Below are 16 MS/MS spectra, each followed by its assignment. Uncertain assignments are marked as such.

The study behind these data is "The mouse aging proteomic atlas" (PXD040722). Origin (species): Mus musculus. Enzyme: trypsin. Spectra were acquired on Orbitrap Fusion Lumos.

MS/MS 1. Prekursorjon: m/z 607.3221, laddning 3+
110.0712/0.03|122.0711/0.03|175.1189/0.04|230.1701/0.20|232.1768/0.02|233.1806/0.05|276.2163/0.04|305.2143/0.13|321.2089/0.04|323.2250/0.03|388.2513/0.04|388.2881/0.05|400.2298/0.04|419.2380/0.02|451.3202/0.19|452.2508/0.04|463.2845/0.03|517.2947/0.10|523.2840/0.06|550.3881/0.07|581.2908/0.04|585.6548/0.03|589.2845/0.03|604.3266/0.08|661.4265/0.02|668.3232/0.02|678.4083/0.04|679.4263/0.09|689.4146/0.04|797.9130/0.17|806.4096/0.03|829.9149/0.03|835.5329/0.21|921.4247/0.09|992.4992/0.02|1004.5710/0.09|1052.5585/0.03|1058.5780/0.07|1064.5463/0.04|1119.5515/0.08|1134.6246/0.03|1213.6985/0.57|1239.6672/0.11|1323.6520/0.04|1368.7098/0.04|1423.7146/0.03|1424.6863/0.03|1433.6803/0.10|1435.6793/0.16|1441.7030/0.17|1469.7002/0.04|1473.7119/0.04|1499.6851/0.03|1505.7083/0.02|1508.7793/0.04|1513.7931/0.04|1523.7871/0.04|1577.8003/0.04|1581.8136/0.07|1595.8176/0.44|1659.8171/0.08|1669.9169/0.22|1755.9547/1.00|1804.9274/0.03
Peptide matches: {"(+304.21)-M(+15.99)ESW(+15.99)DREVK(+304.21)": "40%"}
Precursor neutral mass: 1818.944 Da
Fragment matches:
305.2143,intact tag
451.3202,y1
452.2508,b1
517.2947,b2-CH4SO
550.3881,y2
581.2908,b2
604.3266,b3-CH4SO
661.4265,y3-H2O
668.3232,b3
679.4263,y3
835.5329,y4
921.4247,b5-CH4SO
1134.6246,y6-H2O
1239.6672,y7
1368.7098,y8

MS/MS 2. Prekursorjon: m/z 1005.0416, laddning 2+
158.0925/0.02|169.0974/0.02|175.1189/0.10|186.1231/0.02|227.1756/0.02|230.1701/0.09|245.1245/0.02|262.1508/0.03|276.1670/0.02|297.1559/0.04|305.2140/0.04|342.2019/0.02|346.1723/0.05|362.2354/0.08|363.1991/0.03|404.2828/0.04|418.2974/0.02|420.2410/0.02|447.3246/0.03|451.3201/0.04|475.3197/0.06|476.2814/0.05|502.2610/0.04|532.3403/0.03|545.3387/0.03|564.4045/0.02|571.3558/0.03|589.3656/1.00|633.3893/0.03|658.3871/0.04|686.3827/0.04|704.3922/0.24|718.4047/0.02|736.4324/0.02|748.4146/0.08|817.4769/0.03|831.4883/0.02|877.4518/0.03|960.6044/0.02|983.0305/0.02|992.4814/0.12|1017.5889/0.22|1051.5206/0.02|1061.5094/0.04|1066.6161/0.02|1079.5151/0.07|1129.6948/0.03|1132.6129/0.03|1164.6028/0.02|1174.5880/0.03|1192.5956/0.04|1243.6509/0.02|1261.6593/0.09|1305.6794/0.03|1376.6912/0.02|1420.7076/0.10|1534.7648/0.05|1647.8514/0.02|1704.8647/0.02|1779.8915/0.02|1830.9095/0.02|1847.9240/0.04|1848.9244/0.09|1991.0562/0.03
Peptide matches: {"(+304.21)-GLGTDEDSILN(+0.98)LLTSR": "99%"}
Molecular formula: C79[13C]7H146N20[15N]2O32
Precursor neutral mass: 2008.069 Da
Fragment matches:
158.0925,y1-NH3
175.1189,y1
227.1756,int IL
245.1245,y2-NH3
262.1508,y2
305.2140,intact tag
342.2019,int ILN(+0.98)
346.1723,y3-NH3
362.2354,b1
363.1991,y3
447.3246,a2
475.3197,b2
476.2814,y4
532.3403,b3
571.3558,y5-H2O
589.3656,y5
633.3893,b4
686.3827,y6-H2O
704.3922,y6
748.4146,b5
817.4769,y7
877.4518,b6
992.4814,b7
1017.5889,y9
1051.5206,a8
1061.5094,b8-H2O
1079.5151,b8
1132.6129,y10
1164.6028,a9
1174.5880,b9-H2O
1192.5956,b9
1243.6509,y11-H2O
1261.6593,y11
1305.6794,b10
1376.6912,y12
1420.7076,b11
1534.7648,y14
1647.8514,y15

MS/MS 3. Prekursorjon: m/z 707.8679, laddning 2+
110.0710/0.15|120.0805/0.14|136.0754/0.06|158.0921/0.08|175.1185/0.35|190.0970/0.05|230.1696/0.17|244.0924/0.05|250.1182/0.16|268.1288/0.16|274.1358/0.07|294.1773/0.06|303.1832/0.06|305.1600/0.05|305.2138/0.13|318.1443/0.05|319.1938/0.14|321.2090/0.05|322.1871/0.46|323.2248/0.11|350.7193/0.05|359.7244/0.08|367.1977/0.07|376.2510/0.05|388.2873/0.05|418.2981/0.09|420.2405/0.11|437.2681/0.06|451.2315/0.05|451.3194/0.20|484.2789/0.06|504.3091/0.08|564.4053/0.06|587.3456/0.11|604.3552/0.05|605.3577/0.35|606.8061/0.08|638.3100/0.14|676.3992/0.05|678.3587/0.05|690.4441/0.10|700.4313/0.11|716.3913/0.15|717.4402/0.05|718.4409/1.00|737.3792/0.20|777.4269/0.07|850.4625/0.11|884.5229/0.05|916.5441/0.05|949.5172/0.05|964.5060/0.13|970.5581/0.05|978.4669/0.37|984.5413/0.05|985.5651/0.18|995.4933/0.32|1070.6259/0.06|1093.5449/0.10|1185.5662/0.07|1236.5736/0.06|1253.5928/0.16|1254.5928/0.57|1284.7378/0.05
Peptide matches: {"(+304.21)-DW(+31.99)VLNEFR": "90%"}
Molecular formula: C58[13C]7H96N14[15N]2O19
Precursor neutral mass: 1413.721 Da
Fragment matches:
120.0805,imm. F
158.0921,y1-NH3
175.1185,y1
274.1358,y4-H2O++
305.1600,y2-NH3
305.2138,intact tag
322.1871,y2
420.2405,b1
451.2315,y3
638.3100,b2
678.3587,y5
737.3792,b3
777.4269,y6
850.4625,b4
964.5060,b5
978.4669,y7-NH3
995.4933,y7
1093.5449,b6

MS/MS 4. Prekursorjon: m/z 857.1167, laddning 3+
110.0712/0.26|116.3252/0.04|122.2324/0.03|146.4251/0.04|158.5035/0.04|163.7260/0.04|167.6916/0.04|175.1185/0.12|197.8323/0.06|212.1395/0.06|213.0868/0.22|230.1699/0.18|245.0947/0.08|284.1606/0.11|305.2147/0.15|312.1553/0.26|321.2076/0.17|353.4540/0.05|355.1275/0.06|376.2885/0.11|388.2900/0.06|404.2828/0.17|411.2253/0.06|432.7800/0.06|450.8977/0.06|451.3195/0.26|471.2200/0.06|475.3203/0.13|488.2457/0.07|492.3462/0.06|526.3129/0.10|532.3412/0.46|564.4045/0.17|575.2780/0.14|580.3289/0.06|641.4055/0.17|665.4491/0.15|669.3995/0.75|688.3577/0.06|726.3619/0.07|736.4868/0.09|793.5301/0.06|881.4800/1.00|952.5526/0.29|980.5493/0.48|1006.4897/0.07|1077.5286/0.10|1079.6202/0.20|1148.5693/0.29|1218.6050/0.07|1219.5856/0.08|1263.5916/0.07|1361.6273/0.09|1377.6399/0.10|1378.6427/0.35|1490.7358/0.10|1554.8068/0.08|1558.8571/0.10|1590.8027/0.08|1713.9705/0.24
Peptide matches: {"(+304.21)-VAGHPDVVINN(+0.98)AAGNFISPSER": "95%"}
Molecular formula: C106[13C]7H178N30[15N]2O36
Precursor neutral mass: 2568.328 Da
Fragment matches:
110.0712,imm. H
175.1185,y1
213.0868,int PD
305.2147,intact tag
312.1553,int PDV
376.2885,a1
404.2828,b1
411.2253,int PDVV
471.2200,y4-NH3
475.3203,b2
488.2457,y4
532.3412,b3
575.2780,y5
641.4055,a4
669.3995,b4
688.3577,y6
881.4800,b6
952.5526,a7
980.5493,b7
1006.4897,y9
1077.5286,y10
1079.6202,b8
1148.5693,y11
1263.5916,y12
1377.6399,y13
1490.7358,y14

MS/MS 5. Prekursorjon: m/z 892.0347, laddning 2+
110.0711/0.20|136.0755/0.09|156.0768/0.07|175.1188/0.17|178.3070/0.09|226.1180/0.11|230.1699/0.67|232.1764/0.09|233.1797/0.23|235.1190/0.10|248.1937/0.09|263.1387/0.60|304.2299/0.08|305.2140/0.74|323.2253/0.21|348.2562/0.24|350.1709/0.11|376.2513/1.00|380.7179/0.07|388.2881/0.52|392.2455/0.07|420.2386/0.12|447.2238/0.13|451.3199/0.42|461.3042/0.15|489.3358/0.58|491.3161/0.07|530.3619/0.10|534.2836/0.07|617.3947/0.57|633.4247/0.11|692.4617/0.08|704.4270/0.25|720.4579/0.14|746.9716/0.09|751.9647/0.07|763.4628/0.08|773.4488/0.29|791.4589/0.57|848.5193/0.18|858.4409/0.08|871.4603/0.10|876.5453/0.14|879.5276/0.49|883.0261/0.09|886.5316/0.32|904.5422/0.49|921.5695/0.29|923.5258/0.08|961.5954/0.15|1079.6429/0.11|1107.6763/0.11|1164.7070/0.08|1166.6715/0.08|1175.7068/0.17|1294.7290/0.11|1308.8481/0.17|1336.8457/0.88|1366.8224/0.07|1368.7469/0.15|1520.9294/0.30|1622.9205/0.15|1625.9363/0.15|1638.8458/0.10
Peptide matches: {"(+304.21)-AIQSSIK(+304.21)PSPF": "99%"}
Molecular formula: C70[13C]14H137N15[15N]4O22
Precursor neutral mass: 1782.055 Da
Fragment matches:
263.1387,y2
305.2140,intact tag
348.2562,a1
350.1709,y3
376.2513,b1
447.2238,y4
489.3358,b2
530.3619,int K(+304.21)P
617.3947,b3
633.4247,int SIK(+304.21)
704.4270,b4
720.4579,int SSIK(+304.21)
751.9647,b9-H2O++
763.4628,a5
773.4488,b5-H2O
791.4589,b5
876.5453,a6
879.5276,y5
883.0261,precursor-H2O++
886.5316,b6-H2O
904.5422,b6
1079.6429,y7
1166.6715,y8
1294.7290,y9
1308.8481,a7
1336.8457,b7
1520.9294,b9

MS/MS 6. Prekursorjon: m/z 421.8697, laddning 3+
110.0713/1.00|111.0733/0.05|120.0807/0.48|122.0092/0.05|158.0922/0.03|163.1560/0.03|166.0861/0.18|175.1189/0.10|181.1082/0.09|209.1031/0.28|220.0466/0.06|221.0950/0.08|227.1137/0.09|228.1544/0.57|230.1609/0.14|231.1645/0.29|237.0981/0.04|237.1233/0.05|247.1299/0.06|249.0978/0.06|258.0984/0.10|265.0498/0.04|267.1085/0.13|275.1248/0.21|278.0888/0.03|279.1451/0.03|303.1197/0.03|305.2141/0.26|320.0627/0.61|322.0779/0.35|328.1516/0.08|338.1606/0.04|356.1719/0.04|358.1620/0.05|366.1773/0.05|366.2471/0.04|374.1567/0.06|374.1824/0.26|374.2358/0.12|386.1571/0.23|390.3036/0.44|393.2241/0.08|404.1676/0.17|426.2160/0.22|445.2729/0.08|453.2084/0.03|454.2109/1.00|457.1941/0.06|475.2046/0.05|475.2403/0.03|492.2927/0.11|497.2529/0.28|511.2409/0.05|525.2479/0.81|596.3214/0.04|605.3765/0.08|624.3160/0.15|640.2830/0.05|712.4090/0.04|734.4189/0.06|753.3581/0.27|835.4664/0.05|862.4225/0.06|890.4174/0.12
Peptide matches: {"[+304.2071]-C[+45.9877]AVEHHAF": "90%"}
Precursor neutral mass: 1262.587 Da
Fragment matches:
110.0713,imm. H
111.0733,imm. H iso1
120.0807,imm. F
166.0861,y1
181.1082,int HA-CO
209.1031,int HA
237.1233,y2
247.1299,int HH-CO
249.0978,int EH-H2O
267.1085,int EH
275.1248,int HH
305.2141,intact tag
356.1719,y3-H2O
366.1773,int VEH
374.1824,y3
386.1571,int EHH-H2O
404.1676,int EHH
426.2160,a1
454.2109,b1
475.2046,int EHHA
497.2529,a2
511.2409,y4
525.2479,b2
596.3214,a3
624.3160,b3
640.2830,y5
753.3581,b4
862.4225,a5
890.4174,b5

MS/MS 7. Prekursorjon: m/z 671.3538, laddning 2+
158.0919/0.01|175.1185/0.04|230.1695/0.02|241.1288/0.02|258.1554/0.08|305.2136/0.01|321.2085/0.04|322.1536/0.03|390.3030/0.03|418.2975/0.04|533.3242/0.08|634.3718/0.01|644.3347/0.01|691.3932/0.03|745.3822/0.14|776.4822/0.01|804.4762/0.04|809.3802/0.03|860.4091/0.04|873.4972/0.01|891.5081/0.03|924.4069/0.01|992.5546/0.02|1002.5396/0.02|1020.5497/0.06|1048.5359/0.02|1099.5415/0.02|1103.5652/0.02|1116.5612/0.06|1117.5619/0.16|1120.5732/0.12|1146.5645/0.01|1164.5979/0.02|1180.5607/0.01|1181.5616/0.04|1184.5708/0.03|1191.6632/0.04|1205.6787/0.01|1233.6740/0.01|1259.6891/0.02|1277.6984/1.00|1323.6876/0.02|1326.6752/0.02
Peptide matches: {"(+304.21)-IDTGLSEM(+15.99)R": "99%"}
Molecular formula: C49[13C]7H97N13[15N]2O20S
Precursor neutral mass: 1340.693 Da
Fragment matches:
158.0919,y1-NH3
175.1185,y1
258.1554,y2-CH4SO
305.2136,intact tag
322.1536,y2
390.3030,a1
418.2975,b1
533.3242,b2
634.3718,b3
644.3347,y6-CH4SO
691.3932,b4
745.3822,y7-CH4SO
776.4822,a5
804.4762,b5
809.3802,y7
860.4091,y8-CH4SO
873.4972,b6-H2O
891.5081,b6
924.4069,y8
992.5546,a7
1002.5396,b7-H2O
1020.5497,b7

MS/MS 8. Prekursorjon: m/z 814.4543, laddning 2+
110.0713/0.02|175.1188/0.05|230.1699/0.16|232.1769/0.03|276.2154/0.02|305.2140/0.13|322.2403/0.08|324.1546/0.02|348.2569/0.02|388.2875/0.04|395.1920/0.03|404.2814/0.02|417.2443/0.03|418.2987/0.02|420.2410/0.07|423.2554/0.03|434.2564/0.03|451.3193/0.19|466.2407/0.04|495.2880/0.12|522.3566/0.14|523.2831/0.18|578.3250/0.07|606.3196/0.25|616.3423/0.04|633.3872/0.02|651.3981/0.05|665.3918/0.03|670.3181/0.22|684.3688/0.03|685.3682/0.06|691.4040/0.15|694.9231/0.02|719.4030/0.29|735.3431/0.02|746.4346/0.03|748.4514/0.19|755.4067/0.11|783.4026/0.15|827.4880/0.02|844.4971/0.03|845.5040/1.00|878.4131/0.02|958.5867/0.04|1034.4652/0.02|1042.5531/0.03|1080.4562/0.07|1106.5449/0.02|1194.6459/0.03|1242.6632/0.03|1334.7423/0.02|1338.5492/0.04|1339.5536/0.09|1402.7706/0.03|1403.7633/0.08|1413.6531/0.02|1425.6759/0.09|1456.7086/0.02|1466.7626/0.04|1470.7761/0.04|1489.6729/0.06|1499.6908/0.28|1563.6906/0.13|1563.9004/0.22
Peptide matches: {"(+304.21)-W(+31.99)M(+15.99)IPPEAK(+304.21)": "90%"}
Molecular formula: C62[13C]14H120N12[15N]4O20S
Precursor neutral mass: 1626.894 Da
Fragment matches:
305.2140,intact tag
324.1546,int PPE
395.1920,int PPEA
423.2554,y5++
451.3193,y1
495.2880,a1
522.3566,y2
523.2831,b1
606.3196,b2-CH4SO
633.3872,y3-H2O
651.3981,y3
670.3181,b2
719.4030,b3-CH4SO
748.4514,y4
755.4067,a3
783.4026,b3
827.4880,y5-H2O
845.5040,y5
958.5867,y6
1042.5531,b6-CH4SO
1106.5449,b6

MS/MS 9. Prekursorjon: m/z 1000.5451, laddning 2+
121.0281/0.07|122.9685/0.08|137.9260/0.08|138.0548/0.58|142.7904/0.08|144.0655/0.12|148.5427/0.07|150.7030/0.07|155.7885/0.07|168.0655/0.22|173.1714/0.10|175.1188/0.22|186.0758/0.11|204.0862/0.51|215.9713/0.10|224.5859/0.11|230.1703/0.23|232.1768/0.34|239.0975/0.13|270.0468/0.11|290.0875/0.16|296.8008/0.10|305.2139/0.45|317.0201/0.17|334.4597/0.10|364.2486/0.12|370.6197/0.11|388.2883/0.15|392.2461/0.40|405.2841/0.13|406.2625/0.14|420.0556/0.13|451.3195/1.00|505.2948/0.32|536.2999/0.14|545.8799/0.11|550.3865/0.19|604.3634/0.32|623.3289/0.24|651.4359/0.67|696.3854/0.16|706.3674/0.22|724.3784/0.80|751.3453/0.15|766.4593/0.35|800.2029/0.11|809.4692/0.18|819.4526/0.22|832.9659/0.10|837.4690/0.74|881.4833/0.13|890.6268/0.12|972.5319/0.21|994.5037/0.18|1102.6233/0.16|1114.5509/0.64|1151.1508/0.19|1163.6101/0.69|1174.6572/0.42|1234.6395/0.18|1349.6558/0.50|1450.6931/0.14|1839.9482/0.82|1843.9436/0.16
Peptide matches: {"(+304.21)-SGSSTIYYADTVK(+304.21)": "99%"}
Molecular formula: C77[13C]14H144N16[15N]4O29
Precursor neutral mass: 1999.076 Da
Fragment matches:
305.2139,intact tag
364.2486,a1
392.2461,b1
451.3195,y1
536.2999,b3
550.3865,y2
623.3289,b4
651.4359,y3
696.3854,a5
706.3674,b5-H2O
724.3784,b5
766.4593,y4
809.4692,a6
819.4526,b6-H2O
837.4690,b6
1234.6395,b9
1349.6558,b10
1450.6931,b11

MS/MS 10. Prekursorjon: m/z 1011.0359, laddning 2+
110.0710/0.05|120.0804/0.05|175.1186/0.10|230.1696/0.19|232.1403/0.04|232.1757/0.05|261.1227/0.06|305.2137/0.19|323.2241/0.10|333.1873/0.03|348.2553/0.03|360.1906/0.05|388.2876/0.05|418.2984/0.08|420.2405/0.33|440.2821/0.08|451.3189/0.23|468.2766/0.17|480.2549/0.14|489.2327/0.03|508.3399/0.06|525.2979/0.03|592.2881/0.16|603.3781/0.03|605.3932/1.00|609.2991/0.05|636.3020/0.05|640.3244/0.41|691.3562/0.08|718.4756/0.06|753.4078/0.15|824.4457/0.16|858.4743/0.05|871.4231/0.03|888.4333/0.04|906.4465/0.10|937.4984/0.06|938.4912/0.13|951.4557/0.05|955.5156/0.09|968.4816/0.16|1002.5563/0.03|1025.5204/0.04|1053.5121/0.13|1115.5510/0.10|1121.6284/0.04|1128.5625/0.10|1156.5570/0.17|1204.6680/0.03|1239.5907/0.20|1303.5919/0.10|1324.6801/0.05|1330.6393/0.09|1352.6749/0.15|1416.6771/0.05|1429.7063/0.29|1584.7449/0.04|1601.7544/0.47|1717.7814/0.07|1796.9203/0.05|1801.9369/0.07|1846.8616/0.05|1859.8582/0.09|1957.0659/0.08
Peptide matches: {"(+304.21)-YGDLANW(+31.99)M(+15.99)IPGK(+304.21)": "90%"}
Molecular formula: C79[13C]14H143N17[15N]4O26S
Precursor neutral mass: 2020.057 Da
Fragment matches:
305.2137,intact tag
440.2821,a1
451.3189,y1
468.2766,b1
508.3399,y2
525.2979,b2
605.3932,y3
640.3244,b3
718.4756,y4
753.4078,b4
824.4457,b5
938.4912,b6
1128.5625,a7
1156.5570,b7
1204.6680,y8-CH4SO
1239.5907,b8-CH4SO
1303.5919,b8
1352.6749,b9-CH4SO
1416.6771,b9

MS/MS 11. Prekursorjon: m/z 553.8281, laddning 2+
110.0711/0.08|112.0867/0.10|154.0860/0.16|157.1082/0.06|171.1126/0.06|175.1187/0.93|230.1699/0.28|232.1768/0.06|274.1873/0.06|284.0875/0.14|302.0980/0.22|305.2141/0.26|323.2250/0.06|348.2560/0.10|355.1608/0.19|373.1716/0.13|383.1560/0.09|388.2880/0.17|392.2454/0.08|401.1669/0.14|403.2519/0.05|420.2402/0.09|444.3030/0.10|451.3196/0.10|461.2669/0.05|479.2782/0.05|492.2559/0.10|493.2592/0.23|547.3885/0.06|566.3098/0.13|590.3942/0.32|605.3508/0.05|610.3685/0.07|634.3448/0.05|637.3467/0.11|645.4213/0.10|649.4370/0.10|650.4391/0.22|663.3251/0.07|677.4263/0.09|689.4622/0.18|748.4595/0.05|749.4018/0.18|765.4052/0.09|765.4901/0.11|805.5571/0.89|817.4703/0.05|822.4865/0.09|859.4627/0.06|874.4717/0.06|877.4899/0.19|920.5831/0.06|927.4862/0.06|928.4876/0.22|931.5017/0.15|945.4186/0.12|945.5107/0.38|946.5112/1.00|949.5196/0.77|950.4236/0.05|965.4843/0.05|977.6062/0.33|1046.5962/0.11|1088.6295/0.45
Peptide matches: {"EGDVVK(+304.21)R": "98%"}
Molecular formula: C41[13C]7H84N12[15N]2O15
Precursor neutral mass: 1105.642 Da
Fragment matches:
112.0867,imm. R-NH3
157.1082,y1-H2O
175.1187,y1
284.0875,b3-H2O
302.0980,b3
305.2141,intact tag
373.1716,a4
383.1560,b4-H2O
401.1669,b4
590.3942,y2-NH3
689.4622,y3-NH3
805.5571,y4
920.5831,y5
977.6062,y6

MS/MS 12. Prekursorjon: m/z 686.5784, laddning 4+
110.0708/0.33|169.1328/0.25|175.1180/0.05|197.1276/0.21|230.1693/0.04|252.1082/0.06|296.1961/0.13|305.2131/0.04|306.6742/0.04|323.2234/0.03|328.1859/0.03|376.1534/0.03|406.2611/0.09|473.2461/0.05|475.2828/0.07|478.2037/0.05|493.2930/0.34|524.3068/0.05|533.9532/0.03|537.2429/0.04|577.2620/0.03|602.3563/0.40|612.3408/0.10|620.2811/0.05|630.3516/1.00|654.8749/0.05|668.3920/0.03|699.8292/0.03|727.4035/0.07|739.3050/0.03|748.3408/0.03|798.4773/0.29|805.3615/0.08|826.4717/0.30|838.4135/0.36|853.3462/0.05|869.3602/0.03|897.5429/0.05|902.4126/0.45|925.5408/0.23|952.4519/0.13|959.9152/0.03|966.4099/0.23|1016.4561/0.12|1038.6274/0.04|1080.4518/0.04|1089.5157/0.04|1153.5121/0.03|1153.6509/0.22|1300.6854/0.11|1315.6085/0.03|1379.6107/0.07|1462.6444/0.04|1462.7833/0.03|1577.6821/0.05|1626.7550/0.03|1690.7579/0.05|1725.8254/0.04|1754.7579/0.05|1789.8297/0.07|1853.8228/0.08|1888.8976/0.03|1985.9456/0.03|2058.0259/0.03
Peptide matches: {"(+304.21)-TSHPVVIDM(+15.99)PEHNPGQMGGTM(+31.99)R": "45%", "(+304.21)-TSHPVVIDM(+15.99)PEHNPGQM(+31.99)GGTMR": "40%"}
Precursor neutral mass: 2742.284 Da
Fragment matches for the first candidate:
110.0708,imm. H
169.1328,int PV-CO
175.1180,y1
197.1276,int PV
252.1082,int HN
296.1961,int PVV
305.2131,intact tag
306.6742,b3-H2O++
328.1859,int VID
376.1534,int IDM(+15.99)
406.2611,b1
475.2828,b2-H2O
478.2037,y4-H2O
493.2930,b2
524.3068,int PVVID
602.3563,a3
612.3408,b3-H2O
630.3516,b3
727.4035,b4
798.4773,a5
826.4717,b5
853.3462,y15++
869.3602,y8
897.5429,a6
925.5408,b6
966.4099,y9
1038.6274,b7
1080.4518,y10
1153.6509,b8
1300.6854,b9
1462.7833,b11-CH4SO
1754.7579,y16-CH4SO
1853.8228,y17-CH4SO

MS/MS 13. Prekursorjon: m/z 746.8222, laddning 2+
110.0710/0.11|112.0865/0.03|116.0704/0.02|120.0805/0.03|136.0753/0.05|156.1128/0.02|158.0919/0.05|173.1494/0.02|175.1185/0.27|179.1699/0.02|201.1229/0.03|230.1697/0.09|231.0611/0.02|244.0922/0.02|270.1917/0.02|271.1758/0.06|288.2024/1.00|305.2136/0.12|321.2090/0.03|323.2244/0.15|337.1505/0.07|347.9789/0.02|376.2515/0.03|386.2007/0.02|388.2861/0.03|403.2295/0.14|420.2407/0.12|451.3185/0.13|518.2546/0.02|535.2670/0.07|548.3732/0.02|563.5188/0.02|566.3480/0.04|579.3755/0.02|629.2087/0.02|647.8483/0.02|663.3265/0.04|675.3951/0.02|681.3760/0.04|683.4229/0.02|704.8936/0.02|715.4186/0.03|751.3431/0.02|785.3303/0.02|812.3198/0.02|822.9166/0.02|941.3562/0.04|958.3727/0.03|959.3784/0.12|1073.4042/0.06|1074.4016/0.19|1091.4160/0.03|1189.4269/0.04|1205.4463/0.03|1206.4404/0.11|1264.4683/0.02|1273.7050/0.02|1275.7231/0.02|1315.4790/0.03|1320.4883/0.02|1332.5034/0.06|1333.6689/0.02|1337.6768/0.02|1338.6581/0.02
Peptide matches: {"[+304.2071]-N[+0.9840]DQC[+45.9877]YDDIR": "90%"}
Precursor neutral mass: 1491.630 Da
Fragment matches:
112.0865,imm. R-NH3
136.0753,imm. Y
158.0919,y1-NH3
175.1185,y1
231.0611,int DD
244.0922,int DQ
270.1917,y2-H2O
271.1758,y2-NH3
288.2024,y2
305.2136,intact tag
386.2007,y3-NH3
403.2295,y3
420.2407,b1
518.2546,y4
535.2670,b2
663.3265,b3
812.3198,b4
941.3562,y7-NH3
958.3727,y7
1073.4042,y8
1205.4463,b7

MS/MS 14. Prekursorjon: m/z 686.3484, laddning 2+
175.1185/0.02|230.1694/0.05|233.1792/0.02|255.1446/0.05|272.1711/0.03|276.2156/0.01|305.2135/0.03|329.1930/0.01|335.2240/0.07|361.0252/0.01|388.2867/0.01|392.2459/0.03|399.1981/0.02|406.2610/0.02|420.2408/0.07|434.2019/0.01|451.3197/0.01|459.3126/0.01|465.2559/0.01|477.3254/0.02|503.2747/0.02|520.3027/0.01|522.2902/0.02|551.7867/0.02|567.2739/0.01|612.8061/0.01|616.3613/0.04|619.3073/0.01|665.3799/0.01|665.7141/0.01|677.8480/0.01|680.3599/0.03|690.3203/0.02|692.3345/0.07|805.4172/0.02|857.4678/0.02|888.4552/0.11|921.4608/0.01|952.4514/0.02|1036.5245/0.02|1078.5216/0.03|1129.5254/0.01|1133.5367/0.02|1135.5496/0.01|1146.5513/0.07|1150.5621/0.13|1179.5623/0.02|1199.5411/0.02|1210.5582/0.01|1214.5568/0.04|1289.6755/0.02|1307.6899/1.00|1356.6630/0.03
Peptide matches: no reliable match
Precursor neutral mass: 1370.682 Da

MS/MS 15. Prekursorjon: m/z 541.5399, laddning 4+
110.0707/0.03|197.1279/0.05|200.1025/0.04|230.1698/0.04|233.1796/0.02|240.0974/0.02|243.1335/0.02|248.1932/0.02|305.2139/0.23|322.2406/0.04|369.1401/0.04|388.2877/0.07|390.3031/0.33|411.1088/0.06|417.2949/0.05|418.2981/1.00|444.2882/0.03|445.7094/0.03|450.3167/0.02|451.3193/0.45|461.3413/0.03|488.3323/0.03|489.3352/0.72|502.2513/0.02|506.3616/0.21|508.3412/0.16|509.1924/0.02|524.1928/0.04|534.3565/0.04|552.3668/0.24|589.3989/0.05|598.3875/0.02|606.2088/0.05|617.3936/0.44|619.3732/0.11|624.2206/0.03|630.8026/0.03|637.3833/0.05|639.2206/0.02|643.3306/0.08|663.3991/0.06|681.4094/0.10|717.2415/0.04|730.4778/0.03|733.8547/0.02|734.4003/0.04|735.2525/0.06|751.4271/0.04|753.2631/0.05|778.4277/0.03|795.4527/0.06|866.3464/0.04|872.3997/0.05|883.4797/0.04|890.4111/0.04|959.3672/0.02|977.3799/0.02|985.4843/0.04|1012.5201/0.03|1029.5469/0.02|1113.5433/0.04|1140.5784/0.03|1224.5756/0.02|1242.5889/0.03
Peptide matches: {"(+304.21)-IAQLEEQLDNETK(+304.21), carrying an aluminium ion in place of three protons (+23.958 Da) at an undetermined site": "90%"}
Precursor neutral mass: 2162.130 Da
Fragment matches:
200.1025,int AQ
305.2139,intact tag
390.3031,a1
411.1088,int E(+23.96)EQ
418.2981,b1
451.3193,y1
461.3413,a2
489.3352,b2
524.1928,int QLE(+23.96)E
534.3565,y2-H2O
552.3668,y2
589.3989,a3
617.3936,b3
663.3991,y3-H2O
681.4094,y3
730.4778,b4
778.4277,y4-NH3
795.4527,y4
883.4797,b5
1012.5201,b6
1140.5784,b7

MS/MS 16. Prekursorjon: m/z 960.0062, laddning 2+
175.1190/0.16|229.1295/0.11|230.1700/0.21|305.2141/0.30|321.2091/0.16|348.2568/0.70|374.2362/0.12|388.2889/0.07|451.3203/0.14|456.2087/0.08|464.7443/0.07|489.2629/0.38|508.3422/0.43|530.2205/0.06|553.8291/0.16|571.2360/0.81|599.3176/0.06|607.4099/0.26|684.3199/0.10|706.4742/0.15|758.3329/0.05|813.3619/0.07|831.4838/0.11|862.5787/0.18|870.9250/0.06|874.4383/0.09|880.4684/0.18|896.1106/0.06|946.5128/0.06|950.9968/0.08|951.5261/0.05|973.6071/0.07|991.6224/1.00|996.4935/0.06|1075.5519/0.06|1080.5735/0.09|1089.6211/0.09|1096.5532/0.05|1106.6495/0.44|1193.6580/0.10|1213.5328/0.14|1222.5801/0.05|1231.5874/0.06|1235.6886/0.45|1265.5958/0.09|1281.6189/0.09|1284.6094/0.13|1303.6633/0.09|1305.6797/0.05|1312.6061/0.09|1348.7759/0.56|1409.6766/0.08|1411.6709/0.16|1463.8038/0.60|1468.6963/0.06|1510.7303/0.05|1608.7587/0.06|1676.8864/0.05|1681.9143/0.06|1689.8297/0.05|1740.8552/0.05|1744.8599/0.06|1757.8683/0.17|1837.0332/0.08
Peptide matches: {"[+304.2071]-C[+47.9847]DLEDERVVGK[+304.2071]": "40%"}
Precursor neutral mass: 1917.998 Da
Fragment matches:
305.2141,intact tag
451.3203,y1
456.2087,b1
508.3422,y2
530.2205,int EDER
553.8291,y7++
571.2360,b2
607.4099,y3
684.3199,b3
706.4742,y4
813.3619,b4
862.5787,y5
950.9968,precursor-H2O++
973.6071,y6-H2O
991.6224,y6
1089.6211,y7-NH3
1106.6495,y7
1213.5328,b7
1235.6886,y8
1284.6094,a8
1312.6061,b8
1348.7759,y9
1411.6709,b9
1463.8038,y10
1468.6963,b10